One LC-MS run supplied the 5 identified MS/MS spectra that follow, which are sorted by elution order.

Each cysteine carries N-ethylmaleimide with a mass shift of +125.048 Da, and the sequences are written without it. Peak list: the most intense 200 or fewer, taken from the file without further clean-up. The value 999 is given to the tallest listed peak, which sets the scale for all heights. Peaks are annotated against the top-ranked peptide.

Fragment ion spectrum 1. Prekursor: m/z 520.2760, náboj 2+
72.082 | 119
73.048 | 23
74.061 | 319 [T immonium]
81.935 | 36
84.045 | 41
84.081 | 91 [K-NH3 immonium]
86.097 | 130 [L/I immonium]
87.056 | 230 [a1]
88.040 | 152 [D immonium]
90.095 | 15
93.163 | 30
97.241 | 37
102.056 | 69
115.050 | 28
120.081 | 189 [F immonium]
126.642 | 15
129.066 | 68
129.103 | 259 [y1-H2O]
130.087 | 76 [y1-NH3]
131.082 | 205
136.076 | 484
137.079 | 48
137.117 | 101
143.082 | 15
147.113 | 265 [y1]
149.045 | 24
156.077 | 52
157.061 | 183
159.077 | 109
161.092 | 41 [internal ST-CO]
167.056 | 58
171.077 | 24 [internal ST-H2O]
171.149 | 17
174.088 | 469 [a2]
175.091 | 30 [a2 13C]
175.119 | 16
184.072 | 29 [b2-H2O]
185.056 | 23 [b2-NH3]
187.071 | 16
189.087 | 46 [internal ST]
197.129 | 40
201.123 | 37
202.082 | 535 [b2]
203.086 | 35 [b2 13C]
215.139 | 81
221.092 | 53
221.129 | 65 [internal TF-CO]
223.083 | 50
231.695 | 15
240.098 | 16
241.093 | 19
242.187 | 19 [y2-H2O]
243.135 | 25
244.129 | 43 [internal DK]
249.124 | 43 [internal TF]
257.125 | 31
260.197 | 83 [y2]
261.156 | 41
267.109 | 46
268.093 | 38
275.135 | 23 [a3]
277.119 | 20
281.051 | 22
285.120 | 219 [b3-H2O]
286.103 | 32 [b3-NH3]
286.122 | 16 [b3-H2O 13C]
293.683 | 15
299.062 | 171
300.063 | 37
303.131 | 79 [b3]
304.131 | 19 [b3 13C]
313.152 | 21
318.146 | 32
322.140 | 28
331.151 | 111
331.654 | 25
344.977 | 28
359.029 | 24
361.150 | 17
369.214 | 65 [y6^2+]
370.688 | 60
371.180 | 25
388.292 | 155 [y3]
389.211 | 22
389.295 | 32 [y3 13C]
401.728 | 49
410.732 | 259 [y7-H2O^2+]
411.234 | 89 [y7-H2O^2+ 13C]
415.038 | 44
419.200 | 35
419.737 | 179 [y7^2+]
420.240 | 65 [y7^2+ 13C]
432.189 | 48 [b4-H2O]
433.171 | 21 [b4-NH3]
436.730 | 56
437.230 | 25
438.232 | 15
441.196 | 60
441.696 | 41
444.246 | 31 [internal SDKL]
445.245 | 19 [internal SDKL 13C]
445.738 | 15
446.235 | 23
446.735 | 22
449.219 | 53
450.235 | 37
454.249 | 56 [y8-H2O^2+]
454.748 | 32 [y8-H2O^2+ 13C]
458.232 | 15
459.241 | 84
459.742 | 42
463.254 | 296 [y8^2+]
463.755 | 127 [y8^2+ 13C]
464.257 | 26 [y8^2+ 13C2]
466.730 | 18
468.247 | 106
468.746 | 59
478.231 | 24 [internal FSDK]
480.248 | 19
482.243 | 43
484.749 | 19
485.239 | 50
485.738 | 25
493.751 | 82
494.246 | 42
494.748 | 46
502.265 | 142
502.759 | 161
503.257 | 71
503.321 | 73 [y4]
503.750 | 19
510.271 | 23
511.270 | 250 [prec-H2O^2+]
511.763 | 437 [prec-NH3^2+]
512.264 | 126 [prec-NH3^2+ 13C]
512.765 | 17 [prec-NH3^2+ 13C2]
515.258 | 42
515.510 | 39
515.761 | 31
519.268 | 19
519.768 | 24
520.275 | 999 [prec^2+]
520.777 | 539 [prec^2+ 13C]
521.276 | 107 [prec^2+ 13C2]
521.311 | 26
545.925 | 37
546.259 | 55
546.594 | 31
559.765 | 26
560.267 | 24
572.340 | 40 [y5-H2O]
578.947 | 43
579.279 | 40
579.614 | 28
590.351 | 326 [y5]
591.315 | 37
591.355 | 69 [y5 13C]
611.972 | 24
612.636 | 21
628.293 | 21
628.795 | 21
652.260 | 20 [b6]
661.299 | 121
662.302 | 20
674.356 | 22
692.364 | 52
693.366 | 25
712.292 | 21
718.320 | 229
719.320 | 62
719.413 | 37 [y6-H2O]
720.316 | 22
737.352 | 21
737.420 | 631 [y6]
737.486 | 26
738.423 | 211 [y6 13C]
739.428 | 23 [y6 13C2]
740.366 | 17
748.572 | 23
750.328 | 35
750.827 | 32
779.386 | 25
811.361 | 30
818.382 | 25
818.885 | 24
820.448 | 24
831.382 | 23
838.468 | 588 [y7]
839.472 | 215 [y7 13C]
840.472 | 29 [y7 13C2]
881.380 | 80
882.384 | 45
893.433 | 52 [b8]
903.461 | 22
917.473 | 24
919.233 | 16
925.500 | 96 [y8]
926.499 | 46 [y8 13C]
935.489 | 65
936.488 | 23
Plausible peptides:
  NSTFSDKLK (99%)
Precursor error: +2.8 ppm; Matched intensity: 62%; Bonds covered: 8 of 8; Order taken from the database: none

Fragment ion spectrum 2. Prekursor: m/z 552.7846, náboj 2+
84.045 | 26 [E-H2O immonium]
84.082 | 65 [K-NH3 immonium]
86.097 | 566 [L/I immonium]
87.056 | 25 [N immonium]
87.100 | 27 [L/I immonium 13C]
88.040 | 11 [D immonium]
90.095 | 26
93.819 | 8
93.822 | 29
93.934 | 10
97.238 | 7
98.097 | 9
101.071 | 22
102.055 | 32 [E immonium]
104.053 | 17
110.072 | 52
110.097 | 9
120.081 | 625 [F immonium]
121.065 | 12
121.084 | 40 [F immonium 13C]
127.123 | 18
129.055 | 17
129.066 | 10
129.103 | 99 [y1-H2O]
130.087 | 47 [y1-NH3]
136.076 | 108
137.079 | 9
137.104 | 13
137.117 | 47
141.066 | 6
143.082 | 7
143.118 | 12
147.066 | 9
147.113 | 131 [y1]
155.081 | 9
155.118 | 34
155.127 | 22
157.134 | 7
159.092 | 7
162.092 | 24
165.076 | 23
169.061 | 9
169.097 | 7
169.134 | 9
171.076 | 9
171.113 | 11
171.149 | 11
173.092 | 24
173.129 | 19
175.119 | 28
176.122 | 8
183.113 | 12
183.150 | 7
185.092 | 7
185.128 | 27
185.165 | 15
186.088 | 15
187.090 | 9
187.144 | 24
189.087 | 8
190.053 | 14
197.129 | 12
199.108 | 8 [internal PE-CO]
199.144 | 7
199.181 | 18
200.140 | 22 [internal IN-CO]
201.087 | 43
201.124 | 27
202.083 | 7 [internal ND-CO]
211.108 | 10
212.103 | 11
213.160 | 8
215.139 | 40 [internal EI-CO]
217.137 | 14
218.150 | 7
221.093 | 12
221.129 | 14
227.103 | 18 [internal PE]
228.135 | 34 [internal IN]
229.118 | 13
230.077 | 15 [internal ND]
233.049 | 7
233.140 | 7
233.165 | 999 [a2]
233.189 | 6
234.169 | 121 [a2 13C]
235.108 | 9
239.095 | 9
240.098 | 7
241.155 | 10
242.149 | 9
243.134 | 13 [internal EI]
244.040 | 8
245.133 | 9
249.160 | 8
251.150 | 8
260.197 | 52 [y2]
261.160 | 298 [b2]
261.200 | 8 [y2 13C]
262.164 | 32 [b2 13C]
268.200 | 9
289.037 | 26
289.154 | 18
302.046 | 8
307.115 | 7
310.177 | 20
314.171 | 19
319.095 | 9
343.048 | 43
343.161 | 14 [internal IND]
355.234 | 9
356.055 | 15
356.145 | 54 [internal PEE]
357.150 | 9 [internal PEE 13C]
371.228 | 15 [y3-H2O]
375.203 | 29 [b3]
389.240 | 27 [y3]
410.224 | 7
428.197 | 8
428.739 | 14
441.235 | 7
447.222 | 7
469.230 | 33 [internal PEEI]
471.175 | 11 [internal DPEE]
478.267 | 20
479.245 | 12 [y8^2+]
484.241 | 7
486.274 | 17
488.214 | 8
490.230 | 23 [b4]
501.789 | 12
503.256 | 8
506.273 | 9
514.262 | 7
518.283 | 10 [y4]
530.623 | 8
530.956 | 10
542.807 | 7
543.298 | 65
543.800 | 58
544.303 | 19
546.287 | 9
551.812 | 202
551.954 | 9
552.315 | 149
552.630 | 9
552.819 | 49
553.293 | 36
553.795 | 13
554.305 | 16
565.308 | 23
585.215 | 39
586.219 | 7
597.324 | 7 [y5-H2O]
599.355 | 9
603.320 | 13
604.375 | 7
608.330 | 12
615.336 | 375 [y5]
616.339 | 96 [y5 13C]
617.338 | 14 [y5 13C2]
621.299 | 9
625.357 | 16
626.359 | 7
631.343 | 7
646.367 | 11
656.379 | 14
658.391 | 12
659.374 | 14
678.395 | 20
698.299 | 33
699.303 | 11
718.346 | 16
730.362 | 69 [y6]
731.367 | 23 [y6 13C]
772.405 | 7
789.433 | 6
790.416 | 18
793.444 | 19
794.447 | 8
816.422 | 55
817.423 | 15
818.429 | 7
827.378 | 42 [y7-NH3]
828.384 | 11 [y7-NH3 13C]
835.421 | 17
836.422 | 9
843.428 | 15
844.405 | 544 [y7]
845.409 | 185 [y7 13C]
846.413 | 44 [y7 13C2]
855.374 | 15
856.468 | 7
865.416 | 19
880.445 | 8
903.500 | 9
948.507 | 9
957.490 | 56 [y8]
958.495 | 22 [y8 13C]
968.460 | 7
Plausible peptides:
  FINDPEEIK (99%)
Precursor error: +4.3 ppm; Matched intensity: 66%; Bonds covered: 8 of 8; Order taken from the database: none

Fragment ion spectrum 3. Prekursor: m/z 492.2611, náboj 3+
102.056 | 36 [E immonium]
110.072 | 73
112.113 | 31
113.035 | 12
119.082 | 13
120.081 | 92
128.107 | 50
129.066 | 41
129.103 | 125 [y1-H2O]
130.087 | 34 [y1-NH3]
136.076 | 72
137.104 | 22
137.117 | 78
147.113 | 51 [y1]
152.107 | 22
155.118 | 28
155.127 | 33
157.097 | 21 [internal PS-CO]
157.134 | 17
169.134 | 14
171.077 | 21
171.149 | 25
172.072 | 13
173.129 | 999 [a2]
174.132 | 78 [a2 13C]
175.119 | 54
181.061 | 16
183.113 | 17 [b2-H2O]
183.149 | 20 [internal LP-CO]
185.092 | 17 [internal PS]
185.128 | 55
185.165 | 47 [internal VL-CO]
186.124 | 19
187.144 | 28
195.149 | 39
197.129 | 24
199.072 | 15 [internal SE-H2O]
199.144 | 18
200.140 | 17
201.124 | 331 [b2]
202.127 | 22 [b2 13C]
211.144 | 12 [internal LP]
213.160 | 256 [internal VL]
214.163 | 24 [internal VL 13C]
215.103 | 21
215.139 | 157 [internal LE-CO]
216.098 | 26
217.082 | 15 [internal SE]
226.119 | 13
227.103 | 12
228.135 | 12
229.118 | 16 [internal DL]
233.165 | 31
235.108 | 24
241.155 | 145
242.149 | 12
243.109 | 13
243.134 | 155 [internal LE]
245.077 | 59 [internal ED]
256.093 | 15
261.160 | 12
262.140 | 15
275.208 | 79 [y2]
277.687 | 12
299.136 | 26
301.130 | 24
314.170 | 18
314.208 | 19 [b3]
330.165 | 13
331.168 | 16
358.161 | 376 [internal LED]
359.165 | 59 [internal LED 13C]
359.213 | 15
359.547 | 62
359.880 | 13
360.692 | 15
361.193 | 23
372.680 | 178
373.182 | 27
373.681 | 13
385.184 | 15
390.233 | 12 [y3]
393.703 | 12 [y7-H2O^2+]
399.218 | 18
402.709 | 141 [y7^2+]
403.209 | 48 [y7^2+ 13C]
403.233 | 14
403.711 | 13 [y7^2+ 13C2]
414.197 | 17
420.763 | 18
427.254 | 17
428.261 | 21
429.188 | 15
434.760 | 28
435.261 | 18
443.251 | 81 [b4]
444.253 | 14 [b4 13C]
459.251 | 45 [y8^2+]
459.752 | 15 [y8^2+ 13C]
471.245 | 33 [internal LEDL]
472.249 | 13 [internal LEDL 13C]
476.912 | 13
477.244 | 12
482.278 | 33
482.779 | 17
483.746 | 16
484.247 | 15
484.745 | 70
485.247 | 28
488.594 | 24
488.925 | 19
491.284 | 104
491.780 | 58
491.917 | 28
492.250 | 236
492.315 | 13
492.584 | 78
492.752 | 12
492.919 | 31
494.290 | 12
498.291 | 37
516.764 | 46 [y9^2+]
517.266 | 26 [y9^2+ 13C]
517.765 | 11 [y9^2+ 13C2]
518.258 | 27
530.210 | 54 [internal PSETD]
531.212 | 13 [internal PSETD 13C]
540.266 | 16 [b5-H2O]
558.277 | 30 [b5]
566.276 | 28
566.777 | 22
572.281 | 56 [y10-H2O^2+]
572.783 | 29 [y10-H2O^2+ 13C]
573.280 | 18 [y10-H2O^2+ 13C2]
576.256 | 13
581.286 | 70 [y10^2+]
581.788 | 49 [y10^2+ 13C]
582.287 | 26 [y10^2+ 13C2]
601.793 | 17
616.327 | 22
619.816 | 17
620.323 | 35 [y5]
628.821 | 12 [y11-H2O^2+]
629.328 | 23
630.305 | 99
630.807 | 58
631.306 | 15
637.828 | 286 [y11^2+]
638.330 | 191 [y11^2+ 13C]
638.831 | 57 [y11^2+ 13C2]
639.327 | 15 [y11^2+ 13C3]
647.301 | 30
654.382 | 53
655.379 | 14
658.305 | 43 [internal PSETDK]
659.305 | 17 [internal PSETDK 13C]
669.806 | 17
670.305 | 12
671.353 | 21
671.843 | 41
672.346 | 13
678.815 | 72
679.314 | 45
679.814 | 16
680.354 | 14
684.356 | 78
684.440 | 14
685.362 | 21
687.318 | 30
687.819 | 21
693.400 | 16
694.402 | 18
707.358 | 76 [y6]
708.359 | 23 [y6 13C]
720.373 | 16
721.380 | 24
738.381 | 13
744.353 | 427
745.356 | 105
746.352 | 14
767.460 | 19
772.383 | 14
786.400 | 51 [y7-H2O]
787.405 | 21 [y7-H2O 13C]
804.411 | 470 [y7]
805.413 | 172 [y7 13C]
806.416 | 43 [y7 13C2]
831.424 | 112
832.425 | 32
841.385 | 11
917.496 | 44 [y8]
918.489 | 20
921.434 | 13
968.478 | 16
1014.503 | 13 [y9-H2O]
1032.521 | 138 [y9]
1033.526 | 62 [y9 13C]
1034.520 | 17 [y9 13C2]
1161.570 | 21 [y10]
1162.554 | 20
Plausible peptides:
  TVLEDLPSETDKK (99%)
Precursor error: +3.5 ppm; Matched intensity: 56%; Bonds covered: 10 of 12; Order taken from the database: T1-V2, E9-T10

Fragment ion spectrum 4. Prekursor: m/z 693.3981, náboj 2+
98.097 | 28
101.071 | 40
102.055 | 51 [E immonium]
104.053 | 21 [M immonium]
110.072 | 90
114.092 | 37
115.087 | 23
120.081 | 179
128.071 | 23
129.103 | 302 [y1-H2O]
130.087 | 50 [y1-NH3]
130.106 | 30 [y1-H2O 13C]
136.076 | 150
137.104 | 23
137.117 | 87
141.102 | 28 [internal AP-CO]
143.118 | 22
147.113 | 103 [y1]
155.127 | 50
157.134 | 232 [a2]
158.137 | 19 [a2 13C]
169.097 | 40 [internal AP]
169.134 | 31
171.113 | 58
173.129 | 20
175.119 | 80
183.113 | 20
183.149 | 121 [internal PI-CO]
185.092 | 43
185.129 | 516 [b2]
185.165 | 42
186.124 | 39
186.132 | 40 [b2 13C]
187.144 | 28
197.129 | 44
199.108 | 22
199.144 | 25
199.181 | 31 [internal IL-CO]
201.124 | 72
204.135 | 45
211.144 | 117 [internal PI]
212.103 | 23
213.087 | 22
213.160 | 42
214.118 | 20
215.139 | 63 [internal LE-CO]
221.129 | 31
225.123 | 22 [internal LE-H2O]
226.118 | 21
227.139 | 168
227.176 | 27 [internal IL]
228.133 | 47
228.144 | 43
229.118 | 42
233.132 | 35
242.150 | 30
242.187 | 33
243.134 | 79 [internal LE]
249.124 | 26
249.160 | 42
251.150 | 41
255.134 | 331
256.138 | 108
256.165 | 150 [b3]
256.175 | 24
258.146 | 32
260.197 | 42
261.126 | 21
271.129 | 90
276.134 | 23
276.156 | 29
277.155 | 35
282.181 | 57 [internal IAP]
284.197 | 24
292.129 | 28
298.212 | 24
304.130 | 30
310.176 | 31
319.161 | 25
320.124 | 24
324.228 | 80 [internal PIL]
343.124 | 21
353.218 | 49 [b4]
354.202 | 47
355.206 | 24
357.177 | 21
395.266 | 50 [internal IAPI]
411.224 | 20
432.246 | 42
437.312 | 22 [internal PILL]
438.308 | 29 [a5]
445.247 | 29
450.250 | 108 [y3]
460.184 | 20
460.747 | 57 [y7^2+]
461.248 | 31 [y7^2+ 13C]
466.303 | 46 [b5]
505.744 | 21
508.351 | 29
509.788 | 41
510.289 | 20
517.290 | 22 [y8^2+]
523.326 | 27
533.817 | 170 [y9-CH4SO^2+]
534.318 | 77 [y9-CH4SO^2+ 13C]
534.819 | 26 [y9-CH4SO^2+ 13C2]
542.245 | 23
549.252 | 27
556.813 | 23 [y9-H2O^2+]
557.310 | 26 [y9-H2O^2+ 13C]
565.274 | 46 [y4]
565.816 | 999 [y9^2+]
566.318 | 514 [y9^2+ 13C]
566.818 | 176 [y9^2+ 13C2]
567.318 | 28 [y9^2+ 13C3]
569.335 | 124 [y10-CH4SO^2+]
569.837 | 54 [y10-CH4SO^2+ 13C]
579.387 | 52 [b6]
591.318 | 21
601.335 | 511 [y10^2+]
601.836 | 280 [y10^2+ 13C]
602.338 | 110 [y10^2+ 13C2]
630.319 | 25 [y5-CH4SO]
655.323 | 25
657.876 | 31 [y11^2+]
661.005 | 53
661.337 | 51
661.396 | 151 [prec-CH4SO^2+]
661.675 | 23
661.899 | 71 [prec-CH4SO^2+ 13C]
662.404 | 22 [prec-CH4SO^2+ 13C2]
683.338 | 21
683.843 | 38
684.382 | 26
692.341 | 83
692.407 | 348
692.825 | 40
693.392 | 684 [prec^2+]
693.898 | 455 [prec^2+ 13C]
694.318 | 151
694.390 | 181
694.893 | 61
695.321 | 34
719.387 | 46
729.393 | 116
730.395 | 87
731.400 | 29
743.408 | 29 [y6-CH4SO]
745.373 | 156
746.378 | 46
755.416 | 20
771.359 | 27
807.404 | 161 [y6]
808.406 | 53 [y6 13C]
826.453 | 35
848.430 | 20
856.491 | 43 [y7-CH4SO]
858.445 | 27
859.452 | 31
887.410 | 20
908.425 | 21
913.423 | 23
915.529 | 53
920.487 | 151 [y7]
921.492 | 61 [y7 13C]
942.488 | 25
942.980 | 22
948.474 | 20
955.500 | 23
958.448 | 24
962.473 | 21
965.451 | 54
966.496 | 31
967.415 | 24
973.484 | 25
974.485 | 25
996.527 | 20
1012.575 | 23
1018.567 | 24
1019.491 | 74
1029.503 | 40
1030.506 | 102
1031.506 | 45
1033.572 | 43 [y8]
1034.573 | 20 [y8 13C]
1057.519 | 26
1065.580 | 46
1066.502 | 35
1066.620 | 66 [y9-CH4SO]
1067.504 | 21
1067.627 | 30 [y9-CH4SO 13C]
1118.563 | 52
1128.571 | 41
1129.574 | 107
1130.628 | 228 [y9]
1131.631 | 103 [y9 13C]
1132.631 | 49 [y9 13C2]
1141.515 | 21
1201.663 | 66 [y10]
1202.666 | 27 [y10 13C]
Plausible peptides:
  AIAPILLEDM(ox)RK (99%)
Precursor error: +4.9 ppm; Matched intensity: 57%; Bonds covered: 9 of 11; Order taken from the database: L7-E8, M10-R11

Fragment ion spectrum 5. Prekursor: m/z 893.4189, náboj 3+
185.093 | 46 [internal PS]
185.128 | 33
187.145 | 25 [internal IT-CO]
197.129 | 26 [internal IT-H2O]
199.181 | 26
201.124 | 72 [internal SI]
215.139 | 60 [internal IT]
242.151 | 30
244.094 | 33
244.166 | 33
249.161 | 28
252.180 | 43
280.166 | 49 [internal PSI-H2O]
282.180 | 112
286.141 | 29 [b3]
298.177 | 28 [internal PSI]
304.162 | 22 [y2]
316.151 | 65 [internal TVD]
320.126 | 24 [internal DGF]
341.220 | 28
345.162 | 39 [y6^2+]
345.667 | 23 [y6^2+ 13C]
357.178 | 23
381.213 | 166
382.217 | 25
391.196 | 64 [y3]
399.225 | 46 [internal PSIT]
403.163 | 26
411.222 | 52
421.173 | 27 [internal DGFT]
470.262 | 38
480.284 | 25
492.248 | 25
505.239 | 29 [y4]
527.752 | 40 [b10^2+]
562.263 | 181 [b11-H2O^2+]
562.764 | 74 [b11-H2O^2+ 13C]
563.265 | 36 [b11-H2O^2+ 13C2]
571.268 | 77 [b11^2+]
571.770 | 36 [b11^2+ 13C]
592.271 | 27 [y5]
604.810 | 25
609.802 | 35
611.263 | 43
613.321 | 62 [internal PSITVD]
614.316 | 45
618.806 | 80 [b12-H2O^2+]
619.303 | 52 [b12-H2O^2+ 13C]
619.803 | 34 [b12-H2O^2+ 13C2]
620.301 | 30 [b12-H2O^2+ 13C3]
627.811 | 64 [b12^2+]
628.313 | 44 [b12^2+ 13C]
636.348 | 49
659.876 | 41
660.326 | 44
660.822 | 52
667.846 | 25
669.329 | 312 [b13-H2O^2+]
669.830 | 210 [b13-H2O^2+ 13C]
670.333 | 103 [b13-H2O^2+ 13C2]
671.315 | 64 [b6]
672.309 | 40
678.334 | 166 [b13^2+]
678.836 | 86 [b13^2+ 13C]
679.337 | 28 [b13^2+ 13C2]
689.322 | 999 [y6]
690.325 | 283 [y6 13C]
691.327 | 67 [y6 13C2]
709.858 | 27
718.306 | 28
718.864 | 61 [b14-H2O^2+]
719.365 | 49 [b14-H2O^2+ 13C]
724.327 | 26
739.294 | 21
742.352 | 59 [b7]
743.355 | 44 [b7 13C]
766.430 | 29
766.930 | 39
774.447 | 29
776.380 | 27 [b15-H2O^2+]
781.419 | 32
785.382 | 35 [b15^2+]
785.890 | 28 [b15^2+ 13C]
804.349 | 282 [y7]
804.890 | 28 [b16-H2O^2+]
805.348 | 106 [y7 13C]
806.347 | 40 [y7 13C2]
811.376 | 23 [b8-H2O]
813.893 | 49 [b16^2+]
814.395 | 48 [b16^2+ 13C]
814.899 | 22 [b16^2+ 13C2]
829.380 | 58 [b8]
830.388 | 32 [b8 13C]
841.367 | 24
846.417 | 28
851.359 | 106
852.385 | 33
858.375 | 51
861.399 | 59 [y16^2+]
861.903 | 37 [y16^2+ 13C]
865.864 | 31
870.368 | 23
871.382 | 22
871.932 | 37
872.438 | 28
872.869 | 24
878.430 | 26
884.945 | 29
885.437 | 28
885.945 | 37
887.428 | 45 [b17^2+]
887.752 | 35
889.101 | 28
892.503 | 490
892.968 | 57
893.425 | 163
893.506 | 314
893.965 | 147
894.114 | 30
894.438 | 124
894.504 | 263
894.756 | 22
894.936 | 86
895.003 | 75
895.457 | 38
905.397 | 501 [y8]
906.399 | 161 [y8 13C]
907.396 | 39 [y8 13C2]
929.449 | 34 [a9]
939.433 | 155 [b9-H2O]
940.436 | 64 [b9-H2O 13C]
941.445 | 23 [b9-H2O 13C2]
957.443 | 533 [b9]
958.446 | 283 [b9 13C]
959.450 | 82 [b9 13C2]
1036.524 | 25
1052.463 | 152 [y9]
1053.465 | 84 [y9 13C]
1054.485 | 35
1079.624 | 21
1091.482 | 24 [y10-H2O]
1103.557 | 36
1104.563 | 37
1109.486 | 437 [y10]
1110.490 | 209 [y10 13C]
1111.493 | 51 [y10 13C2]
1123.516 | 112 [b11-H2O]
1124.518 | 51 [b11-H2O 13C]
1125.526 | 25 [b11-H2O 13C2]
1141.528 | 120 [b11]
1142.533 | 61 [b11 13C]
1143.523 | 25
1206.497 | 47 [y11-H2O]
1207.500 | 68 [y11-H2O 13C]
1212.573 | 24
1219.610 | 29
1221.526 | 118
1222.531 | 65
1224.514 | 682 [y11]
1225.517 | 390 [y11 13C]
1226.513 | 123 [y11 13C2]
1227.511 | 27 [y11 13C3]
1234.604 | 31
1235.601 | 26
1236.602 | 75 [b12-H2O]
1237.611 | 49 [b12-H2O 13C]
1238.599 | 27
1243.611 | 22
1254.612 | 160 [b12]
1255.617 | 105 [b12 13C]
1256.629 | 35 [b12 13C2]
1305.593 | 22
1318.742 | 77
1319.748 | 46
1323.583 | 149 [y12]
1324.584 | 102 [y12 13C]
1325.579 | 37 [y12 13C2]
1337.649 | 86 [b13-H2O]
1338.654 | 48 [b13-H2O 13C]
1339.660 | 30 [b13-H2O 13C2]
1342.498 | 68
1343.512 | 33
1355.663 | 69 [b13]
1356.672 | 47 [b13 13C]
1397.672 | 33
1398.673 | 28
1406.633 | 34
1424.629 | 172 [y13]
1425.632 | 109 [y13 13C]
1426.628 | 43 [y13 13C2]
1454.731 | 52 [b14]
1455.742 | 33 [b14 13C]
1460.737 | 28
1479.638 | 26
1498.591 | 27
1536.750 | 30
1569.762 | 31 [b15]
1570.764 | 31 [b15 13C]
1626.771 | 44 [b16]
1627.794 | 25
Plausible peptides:
  VGETFHASQPSITVDGFTDPSNSER (99%)
Precursor error: +3.5 ppm; Matched intensity: 70%; Bonds covered: 19 of 24; Order taken from the database: V1-E3, T4-H6, E24-R25

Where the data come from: Species: Drosophila melanogaster. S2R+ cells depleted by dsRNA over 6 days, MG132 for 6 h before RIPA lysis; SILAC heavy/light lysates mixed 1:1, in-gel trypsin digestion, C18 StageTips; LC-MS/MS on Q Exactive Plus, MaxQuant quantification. Digestion enzyme: trypsin. Instrument: Q Exactive Plus; fragmentation: HCD.